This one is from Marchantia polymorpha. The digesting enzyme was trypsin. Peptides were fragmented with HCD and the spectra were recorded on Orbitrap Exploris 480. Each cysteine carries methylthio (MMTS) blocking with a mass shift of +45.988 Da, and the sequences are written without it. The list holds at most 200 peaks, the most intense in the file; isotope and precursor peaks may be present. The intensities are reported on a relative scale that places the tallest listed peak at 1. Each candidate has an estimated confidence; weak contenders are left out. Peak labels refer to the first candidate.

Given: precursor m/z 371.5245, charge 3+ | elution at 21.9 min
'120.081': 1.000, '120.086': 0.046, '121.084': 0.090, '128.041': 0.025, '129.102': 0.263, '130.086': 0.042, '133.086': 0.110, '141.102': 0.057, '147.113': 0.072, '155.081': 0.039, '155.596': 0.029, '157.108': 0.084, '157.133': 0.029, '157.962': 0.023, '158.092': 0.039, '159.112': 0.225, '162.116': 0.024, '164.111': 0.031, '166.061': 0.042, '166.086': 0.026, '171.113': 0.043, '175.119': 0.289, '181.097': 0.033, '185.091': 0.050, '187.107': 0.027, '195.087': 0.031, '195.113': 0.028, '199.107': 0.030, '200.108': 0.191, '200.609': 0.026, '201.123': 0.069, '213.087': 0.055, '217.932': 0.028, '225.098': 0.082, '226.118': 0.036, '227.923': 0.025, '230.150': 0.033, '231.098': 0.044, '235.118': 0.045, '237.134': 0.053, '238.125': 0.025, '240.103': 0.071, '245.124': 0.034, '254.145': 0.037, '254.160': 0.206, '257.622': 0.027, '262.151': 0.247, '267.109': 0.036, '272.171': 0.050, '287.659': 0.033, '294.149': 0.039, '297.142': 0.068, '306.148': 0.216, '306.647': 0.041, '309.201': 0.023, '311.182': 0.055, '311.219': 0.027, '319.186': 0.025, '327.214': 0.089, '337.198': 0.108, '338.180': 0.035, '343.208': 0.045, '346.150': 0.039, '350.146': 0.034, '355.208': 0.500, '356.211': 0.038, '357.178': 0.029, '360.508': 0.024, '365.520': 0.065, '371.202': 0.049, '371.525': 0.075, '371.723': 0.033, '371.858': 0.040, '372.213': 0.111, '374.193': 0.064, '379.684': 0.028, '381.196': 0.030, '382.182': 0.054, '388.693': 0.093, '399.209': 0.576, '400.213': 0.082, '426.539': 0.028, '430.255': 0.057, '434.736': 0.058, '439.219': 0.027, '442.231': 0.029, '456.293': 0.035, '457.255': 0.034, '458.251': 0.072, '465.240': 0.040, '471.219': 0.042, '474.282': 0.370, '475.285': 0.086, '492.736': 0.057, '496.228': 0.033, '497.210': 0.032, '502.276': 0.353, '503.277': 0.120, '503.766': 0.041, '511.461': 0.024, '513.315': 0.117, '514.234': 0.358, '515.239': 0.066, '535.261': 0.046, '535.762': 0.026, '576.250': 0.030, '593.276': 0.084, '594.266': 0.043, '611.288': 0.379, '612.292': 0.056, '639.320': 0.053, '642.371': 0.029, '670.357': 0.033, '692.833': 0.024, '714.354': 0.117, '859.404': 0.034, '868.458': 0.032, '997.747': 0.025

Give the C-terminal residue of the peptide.
Arginine, symbol R.

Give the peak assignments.
175.119 is y1 | 262.151 is y2 | 399.209 is y3 | 200.108 is y3^2 | 514.234 is y4 | 257.622 is y4^2 | 611.288 is y5 | 306.148 is y5^2 | 379.684 is y6^2 | 859.404 is y7 | 254.160 is b2 | 355.208 is b3 | 502.276 is b4 | 714.354 is b6 | 157.108 is y1-18 | 158.092 is y1-17 | 245.124 is y2-17 | 381.196 is y3-18 | 382.182 is y3-17 | 496.228 is y4-18 | 497.210 is y4-17 | 593.276 is y5-18 | 594.266 is y5-17 | 297.142 is y5-18^2 | 237.134 is b2-17 | 337.198 is b3-18 | 338.180 is b3-17 | 327.214 is a3 | 474.282 is a4 | 365.520 is precursor-18^3 | 371.525 is precursor^3 | 171.113 is internal-PT-28 | 181.097 is internal-PT-18 | 185.091 is internal-PD-28 | 199.107 is internal-PT | 213.087 is internal-PD | 225.098 is internal-HS | 350.146 is internal-PDH | 120.081 is Imm-F | 121.084 is Imm-F isotope | 200.609 is y3^2 isotope | 306.647 is y5^2 isotope | 356.211 is b3 isotope | 371.858 is precursor^3 isotope | 400.213 is y3 isotope | 475.285 is a4 isotope | 503.277 is b4 isotope | 515.239 is y4 isotope | 612.292 is y5 isotope

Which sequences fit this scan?
1. RPTFPDHSR - high
Likely interfering peptide: VHHEVGLAPR, charge 3, m/z 372.21; its peaks: 272.171 is y2 | 343.208 is y3 | 374.193 is b3 | 456.293 is y4 | 513.315 is y5